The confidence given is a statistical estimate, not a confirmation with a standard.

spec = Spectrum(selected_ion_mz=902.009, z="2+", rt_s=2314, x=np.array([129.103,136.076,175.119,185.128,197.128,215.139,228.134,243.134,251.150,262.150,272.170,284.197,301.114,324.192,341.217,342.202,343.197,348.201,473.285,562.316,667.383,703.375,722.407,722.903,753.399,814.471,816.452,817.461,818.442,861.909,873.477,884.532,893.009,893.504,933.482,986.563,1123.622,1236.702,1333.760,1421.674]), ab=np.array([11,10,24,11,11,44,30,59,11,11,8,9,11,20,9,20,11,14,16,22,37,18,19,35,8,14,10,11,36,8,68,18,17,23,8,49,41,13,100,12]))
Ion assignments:
1333.760,y13
873.477,y9
243.134,b2
986.563,y10
215.139,a2
1123.622,y11
667.383,y13++
722.903,y14-NH3++
228.134,internal VQ
175.119,y1
893.504,p-NH3++
562.316,y11++
324.192,b3-H2O
342.202,b3
722.407,y14-H2O++
703.375,y7
893.009,p-H2O++
473.285,y5
348.201,internal PLH
1236.702,y12
817.461,b7
251.150,internal LH
816.452,y8
284.197,internal LGI
341.217,internal IVQ
Shortlist:
  EIVQPLHLGITEAGGLR 0.99
PTMs: none
Monoisotopic mass: 1802.0050 Da
Bond coverage: 11 of 16
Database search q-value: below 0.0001
Residues the ladder does not order: E1-I2, T11-E12, A13-L16

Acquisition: Protease: trypsin. The spectra were recorded on Q Exactive.